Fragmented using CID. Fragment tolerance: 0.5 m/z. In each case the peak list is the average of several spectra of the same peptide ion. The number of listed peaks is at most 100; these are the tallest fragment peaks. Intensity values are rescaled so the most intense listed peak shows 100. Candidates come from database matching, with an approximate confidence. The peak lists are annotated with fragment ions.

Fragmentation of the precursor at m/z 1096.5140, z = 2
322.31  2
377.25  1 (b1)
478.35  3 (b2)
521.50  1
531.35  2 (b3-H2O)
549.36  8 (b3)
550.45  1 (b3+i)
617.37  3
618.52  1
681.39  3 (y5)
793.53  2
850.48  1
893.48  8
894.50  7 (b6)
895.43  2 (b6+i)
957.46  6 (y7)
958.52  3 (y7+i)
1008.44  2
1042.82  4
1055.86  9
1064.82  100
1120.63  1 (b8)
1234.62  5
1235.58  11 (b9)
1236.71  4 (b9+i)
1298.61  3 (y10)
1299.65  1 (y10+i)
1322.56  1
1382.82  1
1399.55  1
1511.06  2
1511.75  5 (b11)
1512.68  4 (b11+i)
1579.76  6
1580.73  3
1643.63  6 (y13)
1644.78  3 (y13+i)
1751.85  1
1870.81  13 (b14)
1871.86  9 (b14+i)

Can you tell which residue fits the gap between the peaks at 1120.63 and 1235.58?
The gap amounts to 114.95; the matching residue is aspartate (D) at residue mass 115.03.

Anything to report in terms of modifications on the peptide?
Yep: a TMT 6/10/11-plex tag on the N-terminus and oxidation on M15.

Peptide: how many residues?
The peptide is 16 residues long.

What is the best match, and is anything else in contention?
(+229.16)-FTAPFTPEDFEPFDM(+15.99)R (99%)

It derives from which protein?
Deoxymugineic acid synthase 1 (DMAS1, B4F9A4), residues 122 to 137.

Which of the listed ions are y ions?
y5, y7, y10 and y13.

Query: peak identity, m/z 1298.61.
The peak at m/z 1298.61 is the ion y10, which here means the last 10 residues (PEDFEPFDMR), charge 1+.